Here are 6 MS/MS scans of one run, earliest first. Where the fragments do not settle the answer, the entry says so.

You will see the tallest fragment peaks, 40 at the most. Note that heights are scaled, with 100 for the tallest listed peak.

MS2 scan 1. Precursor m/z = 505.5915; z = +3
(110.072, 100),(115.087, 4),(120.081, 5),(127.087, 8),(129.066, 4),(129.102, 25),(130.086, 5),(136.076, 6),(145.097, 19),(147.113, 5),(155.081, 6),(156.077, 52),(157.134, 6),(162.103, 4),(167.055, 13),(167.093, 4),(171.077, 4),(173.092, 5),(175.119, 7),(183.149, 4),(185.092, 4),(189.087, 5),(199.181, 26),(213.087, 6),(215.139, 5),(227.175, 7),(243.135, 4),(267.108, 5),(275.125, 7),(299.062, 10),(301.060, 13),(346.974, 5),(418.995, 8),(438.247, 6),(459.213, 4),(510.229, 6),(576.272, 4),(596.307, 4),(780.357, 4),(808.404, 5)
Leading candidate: ILLEEHEKETHH - toss-up, 60%
Interpreted peaks: 110.072 immonium H, 156.077 y1, 199.181 a2, 215.139 internal LE-CO, 227.175 b2, 243.135 internal LE, 267.108 internal EH, 275.125 y2-H2O, 459.213 y7(2+), 780.357 y6

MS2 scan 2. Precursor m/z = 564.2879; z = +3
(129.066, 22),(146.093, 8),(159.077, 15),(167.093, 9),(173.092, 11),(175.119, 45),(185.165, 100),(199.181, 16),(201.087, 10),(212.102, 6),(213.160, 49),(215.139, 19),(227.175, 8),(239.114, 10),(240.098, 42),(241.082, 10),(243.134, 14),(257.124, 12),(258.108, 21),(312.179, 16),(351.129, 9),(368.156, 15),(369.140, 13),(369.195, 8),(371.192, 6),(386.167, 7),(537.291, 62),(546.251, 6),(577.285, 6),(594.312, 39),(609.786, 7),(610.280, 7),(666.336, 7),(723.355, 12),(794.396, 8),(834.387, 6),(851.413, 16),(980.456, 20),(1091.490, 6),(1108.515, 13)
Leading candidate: VLLEQQEQEPQH(cam)R - toss-up, 55%; or VLLEQQEQE(cam)PQHR - long shot, 15%
The site of the modification is ambiguous.
Interpreted peaks (best match): 175.119 y1, 185.165 a2, 199.181 internal LL-CO, 213.160 b2, 215.139 internal LE-CO, 227.175 internal LL, 240.098 internal EQ-H2O, 243.134 internal LE, 257.124 internal QQ, 258.108 internal EQ, 368.156 internal EQQ-H2O, 371.192 internal LEQ, 386.167 internal EQQ, 546.251 y8-NH3(2+), 577.285 y4-NH3, 594.312 y4, 609.786 y9-H2O(2+), 610.280 y9-NH3(2+), 723.355 y5, 834.387 y6-NH3, 851.413 y6, 980.456 y7, 1091.490 y8-NH3, 1108.515 y8

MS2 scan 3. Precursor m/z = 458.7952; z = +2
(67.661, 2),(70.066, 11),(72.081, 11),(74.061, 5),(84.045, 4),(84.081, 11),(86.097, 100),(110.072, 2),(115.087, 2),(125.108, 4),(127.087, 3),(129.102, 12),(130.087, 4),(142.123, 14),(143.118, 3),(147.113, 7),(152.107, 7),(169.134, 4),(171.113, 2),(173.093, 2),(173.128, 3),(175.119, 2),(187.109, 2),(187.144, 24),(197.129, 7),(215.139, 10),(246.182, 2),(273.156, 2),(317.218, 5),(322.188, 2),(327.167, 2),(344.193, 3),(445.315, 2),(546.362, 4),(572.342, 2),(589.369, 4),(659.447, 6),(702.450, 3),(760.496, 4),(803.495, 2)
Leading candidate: LTLTK(carb)AVK - likely, 70%
Interpreted peaks: 72.081 immonium V, 74.061 immonium T, 84.081 immonium K-NH3, 86.097 immonium L/I, 129.102 y1-H2O, 130.087 y1-NH3, 143.118 internal AV-CO, 147.113 y1, 171.113 internal AV, 187.144 a2, 197.129 b2-H2O, 215.139 b2, 246.182 y2, 273.156 internal TK(carb), 317.218 y3, 344.193 internal TK(carb)A, 572.342 y5-NH3, 589.369 y5, 702.450 y6, 803.495 y7

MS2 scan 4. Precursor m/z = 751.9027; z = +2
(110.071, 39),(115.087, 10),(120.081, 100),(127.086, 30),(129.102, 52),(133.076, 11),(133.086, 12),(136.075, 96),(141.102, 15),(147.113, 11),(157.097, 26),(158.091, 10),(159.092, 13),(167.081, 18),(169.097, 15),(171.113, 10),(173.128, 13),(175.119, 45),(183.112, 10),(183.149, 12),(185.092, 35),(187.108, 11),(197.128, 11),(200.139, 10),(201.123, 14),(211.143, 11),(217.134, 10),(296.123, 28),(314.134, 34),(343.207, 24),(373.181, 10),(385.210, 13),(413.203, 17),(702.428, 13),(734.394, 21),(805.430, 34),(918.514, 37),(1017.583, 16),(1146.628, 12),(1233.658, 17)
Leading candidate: no reliable match

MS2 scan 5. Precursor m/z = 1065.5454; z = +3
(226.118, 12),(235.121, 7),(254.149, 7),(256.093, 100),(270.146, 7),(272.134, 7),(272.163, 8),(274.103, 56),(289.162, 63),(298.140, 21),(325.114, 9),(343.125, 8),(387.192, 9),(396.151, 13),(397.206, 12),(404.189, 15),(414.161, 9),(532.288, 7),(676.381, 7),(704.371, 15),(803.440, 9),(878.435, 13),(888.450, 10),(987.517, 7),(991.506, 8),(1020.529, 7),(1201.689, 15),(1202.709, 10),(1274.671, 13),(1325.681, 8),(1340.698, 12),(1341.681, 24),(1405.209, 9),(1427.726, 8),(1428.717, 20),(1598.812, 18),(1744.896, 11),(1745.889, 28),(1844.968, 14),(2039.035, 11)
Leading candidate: DSAISATPAEVLGHVFGLSPQEVNELKN(deam)NR at M+1 - very likely, 90%
Molecular formula: C138H221N39O48
Cleavages seen: 15 of 29
Interpreted peaks: 226.118 internal PQ, 254.149 internal SAI-H2O, 256.093 b3-H2O, 270.146 internal ATP, 272.134 y2-NH3, 272.163 internal SAI, 274.103 b3, 289.162 y2, 298.140 internal PAE, 387.192 b4, 397.206 internal PAEV, 404.189 y3, 532.288 y4, 888.450 y7, 987.517 y8, 991.506 y17(2+), 1274.671 y23(2+), 1341.681 y11, 1428.717 y12, 1598.812 y14, 1745.889 y15, 1844.968 y16, 2039.035 y18

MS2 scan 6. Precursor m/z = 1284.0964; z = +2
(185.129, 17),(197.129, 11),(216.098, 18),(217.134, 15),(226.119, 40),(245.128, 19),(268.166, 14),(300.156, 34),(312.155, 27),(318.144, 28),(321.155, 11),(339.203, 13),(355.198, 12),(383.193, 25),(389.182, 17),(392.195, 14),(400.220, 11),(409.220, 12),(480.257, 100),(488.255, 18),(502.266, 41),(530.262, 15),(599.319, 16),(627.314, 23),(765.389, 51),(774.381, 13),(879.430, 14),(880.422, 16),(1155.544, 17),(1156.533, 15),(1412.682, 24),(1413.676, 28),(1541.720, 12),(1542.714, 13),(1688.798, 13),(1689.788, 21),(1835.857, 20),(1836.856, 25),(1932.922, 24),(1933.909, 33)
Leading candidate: unidentified

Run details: Proteolysis: trypsin. Fragment ions were generated by HCD.